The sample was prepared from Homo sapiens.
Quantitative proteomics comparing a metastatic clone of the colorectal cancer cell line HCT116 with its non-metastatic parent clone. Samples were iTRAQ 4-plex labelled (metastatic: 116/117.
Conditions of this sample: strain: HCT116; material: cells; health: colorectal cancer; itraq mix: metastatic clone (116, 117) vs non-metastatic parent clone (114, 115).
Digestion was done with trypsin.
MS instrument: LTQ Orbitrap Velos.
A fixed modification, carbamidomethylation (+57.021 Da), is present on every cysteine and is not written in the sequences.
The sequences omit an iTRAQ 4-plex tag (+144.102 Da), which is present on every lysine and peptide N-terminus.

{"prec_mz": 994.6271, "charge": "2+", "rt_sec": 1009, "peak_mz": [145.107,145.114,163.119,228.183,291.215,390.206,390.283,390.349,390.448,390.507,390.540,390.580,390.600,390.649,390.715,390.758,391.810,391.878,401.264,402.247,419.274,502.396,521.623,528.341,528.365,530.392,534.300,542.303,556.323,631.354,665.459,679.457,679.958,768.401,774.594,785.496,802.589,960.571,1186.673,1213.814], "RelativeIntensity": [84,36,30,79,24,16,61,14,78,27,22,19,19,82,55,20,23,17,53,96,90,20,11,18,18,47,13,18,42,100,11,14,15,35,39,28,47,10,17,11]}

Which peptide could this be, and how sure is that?
IKKPEGKPDQK - confident

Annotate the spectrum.
291.215	y1
419.274	y2
534.300	y3
631.354	y4
960.571	y6
1186.673	y8
530.392	b2
802.589	b3
679.457	b7++
785.496	b9++
401.264	y2-H2O
402.247	y2-NH3
502.396	a2
774.594	a3
542.303	internal GKPD
556.323	internal KPEG
768.401	internal PEGKPD
679.958	b7++ 13C

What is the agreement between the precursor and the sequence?
Referenced to the computed m/z of 994.6272, the error is -0.1 ppm.